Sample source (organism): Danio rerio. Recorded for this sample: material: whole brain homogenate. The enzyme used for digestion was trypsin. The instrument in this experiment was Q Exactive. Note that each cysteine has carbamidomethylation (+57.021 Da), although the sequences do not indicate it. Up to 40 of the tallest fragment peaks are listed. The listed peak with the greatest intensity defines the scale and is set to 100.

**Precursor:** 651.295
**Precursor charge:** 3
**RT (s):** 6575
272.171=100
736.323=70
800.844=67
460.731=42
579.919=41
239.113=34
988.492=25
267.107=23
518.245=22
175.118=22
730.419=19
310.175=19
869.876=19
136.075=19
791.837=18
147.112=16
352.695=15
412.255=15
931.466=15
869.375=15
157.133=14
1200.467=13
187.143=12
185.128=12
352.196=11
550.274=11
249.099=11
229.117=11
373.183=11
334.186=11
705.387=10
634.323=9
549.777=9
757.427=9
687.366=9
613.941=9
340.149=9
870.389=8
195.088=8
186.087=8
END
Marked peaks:
| m/z | ion |
|---|---|
| 175.12 | y1 +R |
| 272.17 | y2 +P |
| 352.70 | y5++ +FRE |
| 460.73 | y7++ +SE |
| 518.25 | y8++ +D |
| 736.32 | y12++ |
| 800.84 | y13++ +E |
| 869.38 | y14++ +H |
| 579.92 | y14+++ |
| 352.20 | b3 +ITH |
| 791.84 | y13-H2O++ |
| 334.19 | b3-H2O |
| 187.14 | a2 |
| 239.11 | int(TH) |
| 249.10 | int(HE-H2O) |
| 267.11 | int(HE) |
| 136.08 | Y immonium |
| 869.88 | y14++ iso1 |
Potential peptides:
1) ITHEGYTDDSEFREPR, very high
Molecular formula: C83H122N24O31 | Monoisotopic mass: 1950.8708 Da | Explained intensity: 67% | Bonds covered: 8 of 15 | Organism: Danio rerio | Neutral mass: 1950.863 Da | Order taken from the database: I1-T2, G5-D8, S10-E11, F12-E14